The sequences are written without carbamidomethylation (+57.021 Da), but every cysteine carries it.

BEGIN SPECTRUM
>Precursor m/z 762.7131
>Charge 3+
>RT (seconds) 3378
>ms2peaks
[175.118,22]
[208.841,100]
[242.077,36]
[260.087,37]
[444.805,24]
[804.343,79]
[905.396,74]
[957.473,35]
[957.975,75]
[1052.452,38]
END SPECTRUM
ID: GSDLPPAVGVLVEFTGDDAEAAR (0.90)
Modified residues: none | Molecular formula: C99H156N26O36 | Matched intensity: 76% | Source protein: Elongation factor Ts (tsf, A0A9R0NTU0) | Position in protein: 152-174 | Organism: Amycolatopsis mediterranei | Order not fixed by the main ion series: G1-D3, P5-E13, G16-A22
Peak labels:
y1 175.118
b3-H2O 242.077
b3 260.087
y8 804.343
y9 905.396
y19²⁺ 957.473
y19²⁺ isotope 957.975
y10 1052.452

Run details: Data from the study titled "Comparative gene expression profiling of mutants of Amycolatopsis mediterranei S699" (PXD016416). organism=Amycolatopsis mediterranei S699. Recorded for this sample: material: cells. Digestion of the proteins employed trypsin. Instrument used: Q Exactive.